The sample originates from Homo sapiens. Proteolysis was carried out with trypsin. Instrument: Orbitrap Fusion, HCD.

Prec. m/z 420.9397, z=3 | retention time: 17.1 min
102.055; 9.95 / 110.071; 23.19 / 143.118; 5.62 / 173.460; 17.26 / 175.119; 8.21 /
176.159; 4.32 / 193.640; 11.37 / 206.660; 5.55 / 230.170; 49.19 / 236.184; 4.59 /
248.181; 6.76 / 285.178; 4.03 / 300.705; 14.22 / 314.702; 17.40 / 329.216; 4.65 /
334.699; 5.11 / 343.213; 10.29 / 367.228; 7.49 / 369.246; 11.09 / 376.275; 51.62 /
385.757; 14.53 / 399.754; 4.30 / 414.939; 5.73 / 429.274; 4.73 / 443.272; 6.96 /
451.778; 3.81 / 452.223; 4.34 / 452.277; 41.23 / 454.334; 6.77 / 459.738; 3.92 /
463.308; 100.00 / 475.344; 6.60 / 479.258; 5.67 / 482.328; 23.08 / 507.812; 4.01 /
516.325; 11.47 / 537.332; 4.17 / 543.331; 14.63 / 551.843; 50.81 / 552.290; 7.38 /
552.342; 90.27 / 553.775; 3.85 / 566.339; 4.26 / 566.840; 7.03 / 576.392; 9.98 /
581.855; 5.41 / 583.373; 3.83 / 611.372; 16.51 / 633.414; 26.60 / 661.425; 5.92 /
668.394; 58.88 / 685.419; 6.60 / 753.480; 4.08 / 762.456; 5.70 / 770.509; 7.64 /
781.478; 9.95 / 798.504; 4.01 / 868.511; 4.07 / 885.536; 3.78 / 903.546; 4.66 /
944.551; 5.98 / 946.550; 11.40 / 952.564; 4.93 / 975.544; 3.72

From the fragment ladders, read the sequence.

A precursor at m/z 420.9397 with charge 3+ means a neutral mass of 1259.797 Da.

Take water plus a proton (19.018) as the start and read the y series from the C-terminus:
y1 376.275: +357.257 = K(+229.16)
y2 463.308: +87.033 = S
y3 576.392: +113.084 = L/I
y4 633.414: +57.022 = G
y5 762.456: +129.042 = E
Last y ion to whole peptide (MH+): 498.35 = a gap, perhaps L/I + R, after taking off the terminal +229.16

b series, N-terminal residue first, counted from a proton (1.007):
b ion 685.419: +684.412 = an open gap
b ion 798.504: +113.085 = L/I
b ion 885.536: +87.032 = S
Delta (MH+ - H2O - last b): 357.26 = K(+229.16)

These steps get as far as [gap 498.35]EGLSK[+229.1629], leaving the gaps open. Leu and Ile weigh the same, so both are written L.

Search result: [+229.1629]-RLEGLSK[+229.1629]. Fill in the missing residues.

498.35 Da is [+229.1629]-RL, whose residues add up to 498.348.
Peptide mass: 1259.797 Da (calculated).

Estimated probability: 0.99
Matched peaks:
* 376.275 = y1+ +K[+229.1629]
* 463.308 = y2+ +S
* 576.392 = y3+ +L
* 633.414 = y4+ +G
* 762.456 = y5+ +E
* 193.640 = b1++ +[+229.1629]-R
* 314.702 = b3++ +LE
* 685.419 = b4+ +G
* 343.213 = b4++
* 798.504 = b5+ +L
* 399.754 = b5++
* 885.536 = b6+ +S
* 443.272 = b6++
* 482.328 = b2-NH3+
* 611.372 = b3-NH3+
* 668.394 = b4-NH3+
* 334.699 = b4-NH3++
* 781.478 = b5-NH3+
* 868.511 = b6-NH3+
* 770.509 = a5+
* 414.939 = precursor-H2O+++
* 102.055 = Imm-E
* 230.170 = whole tag